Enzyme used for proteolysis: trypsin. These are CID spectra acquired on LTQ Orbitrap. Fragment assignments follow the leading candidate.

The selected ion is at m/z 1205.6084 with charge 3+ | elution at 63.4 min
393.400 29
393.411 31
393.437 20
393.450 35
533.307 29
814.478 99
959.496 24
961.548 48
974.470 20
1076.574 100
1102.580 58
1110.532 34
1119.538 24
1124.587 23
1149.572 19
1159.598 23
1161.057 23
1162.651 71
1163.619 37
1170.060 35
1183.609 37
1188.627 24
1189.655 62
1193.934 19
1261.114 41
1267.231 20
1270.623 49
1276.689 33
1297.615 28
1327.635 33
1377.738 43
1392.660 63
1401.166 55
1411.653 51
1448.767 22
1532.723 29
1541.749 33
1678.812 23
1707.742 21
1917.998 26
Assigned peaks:
533.307 → y4+
814.478 → y7+ +PAL
961.548 → y8+ +F
1076.574 → y9+ +D
1189.655 → y10+ +L
1276.689 → y11+ +S
1377.738 → y12+ +T
1448.767 → y13+ +A
1102.580 → y21++
1159.598 → y22++ +N
1297.615 → b12+
1411.653 → b13+ +N
1119.538 → b22++
1170.060 → b23++ +T
1327.635 → b26++ +SLD
1401.166 → b27++ +F
1541.749 → b30++ +PAL
1110.532 → b22-H2O++
1161.057 → b23-H2O++
1261.114 → b25-H2O++
1392.660 → b27-NH3++
What it could be:
  HNIGQTSSPDIFNPQAGSITTATSLDFPALSWLK (confidence 90%)
Elemental formula: C162H248N42O52 | Intensity explained: 63% | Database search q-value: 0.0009 | Stretches of unproven order: H1-F12, P14-T21, P28-L30, S31-K34